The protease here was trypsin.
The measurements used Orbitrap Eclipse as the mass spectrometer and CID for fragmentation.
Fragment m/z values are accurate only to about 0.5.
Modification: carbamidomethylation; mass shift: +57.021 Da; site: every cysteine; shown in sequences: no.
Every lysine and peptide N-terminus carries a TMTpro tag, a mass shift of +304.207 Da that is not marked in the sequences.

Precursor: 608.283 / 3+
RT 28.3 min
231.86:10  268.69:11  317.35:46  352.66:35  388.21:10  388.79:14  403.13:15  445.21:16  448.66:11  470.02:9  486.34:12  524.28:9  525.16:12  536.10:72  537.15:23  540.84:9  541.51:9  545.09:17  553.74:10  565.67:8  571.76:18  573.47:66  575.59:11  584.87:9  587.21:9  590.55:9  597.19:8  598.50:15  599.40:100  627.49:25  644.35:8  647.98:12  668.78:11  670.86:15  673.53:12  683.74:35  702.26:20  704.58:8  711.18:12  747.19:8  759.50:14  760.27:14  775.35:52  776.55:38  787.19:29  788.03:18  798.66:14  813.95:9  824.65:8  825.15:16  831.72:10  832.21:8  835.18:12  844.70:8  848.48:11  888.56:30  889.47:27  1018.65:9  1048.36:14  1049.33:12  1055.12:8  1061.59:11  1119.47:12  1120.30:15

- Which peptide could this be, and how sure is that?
  ACPAACTCSHVER
How sure: secure, 99%

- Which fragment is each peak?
  317.35 → b3^2
352.66 → b4^2
403.13 → y3
536.10 → b2
537.15 → b2 iso1
644.35 → y11^2
747.19 → a5
760.27 → b11^2
775.35 → b5
787.19 → y6
788.03 → y6 iso1
825.15 → b12^2
1048.36 → y8
1049.33 → y8 iso1
1119.47 → y9

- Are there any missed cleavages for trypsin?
  None.

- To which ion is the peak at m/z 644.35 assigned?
  The m/z 644.35 peak is y11^2, meaning the last 11 residues (PAACTCSHVER), charge 2+.

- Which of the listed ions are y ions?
  y3, y6, y8, y9 and y11.

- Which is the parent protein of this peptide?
  Nyctalopin (Nyx, P83503), residues 25 to 37.